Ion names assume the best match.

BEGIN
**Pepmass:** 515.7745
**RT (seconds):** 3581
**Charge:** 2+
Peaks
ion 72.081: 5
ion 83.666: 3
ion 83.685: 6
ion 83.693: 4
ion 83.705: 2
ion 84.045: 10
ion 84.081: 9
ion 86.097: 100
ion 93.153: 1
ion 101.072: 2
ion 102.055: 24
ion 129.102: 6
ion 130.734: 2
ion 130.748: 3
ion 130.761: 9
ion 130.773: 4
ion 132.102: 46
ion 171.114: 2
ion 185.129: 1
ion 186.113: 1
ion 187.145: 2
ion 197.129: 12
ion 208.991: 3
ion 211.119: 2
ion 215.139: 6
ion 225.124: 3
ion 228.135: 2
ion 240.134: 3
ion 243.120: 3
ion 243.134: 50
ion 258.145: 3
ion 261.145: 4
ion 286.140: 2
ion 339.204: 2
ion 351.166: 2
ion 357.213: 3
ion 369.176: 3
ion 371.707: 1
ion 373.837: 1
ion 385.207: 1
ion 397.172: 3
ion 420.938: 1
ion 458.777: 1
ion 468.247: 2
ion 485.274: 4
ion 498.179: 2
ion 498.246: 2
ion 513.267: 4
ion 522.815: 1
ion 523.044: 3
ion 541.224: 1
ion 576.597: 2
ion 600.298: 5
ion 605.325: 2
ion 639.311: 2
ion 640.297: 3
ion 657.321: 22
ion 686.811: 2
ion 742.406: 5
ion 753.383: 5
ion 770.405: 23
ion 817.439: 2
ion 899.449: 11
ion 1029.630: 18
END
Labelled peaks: [(132.102, "y1"), (261.145, "y2"), (258.145, "b2"), (357.213, "b3"), (485.274, "b4"), (600.298, "b5"), (657.321, "b6"), (770.405, "b7"), (899.449, "b8"), (243.134, "y2-H2O"), (240.134, "b2-H2O"), (339.204, "b3-H2O"), (468.247, "b4-NH3"), (639.311, "b6-H2O"), (640.297, "b6-NH3"), (753.383, "b7-NH3"), (742.406, "a7"), (171.114, "GI internal"), (228.135, "VQ internal"), (286.140, "DGI internal"), (72.081, "immonium V"), (84.045, "immonium E-H2O"), (84.081, "immonium K-NH3"), (86.097, "immonium L/I"), (101.072, "immonium Q"), (102.055, "immonium E")]
Top hit: KEVQDGIEL
Certainty: 99%
Modified residues: none
Formula: C44H75N11O17
Theoretical neutral mass: 1029.5342 Da
Mass error: +0.2 ppm
Bond coverage: 7 of 8
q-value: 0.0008
Protein match: Cold shock domain-containing protein E1 (CSDE1, O75534)
Location: 703-711
Species: Homo sapiens
Observed mass: 1029.534 Da
Residues the ladder does not order: K1-E2

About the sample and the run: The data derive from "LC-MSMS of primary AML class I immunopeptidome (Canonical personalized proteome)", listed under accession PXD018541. The sample derives from Homo sapiens. Sample conditions: material: leukemic blasts; clinical group: acute myeloid leukemia; extract: MHC class I peptides. Digestion protocol: none (no protease). Acquired on Q Exactive HF.